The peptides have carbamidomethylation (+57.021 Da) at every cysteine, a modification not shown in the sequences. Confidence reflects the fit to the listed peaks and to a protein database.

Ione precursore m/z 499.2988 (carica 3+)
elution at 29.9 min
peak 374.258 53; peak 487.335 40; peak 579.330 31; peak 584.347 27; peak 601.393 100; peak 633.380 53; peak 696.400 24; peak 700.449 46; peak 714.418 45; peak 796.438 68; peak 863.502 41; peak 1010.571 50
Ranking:
1. KPLFFYVNLAKR - confident, 99%
Formula: C74H114N18O15 | Calculated mass: 1494.8711 Da | Backbone bonds with an ion: 6 of 11 | Neutral mass: 1494.875 Da
Annotation:
374.258 y_3
487.335 y_4
700.449 y_6
863.502 y_7
1010.571 y_8
579.330 y_9 2+
633.380 b_5
796.438 b_6
584.347 y_5-NH3

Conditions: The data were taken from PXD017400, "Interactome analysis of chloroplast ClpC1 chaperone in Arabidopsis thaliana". The sample derives from Arabidopsis thaliana. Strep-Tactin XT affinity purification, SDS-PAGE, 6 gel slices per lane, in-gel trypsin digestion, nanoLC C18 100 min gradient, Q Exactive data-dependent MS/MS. Sample conditions: material: rosette leaf, StrepTactin affinity eluate. The digest was prepared with trypsin. Instrument used: Q Exactive.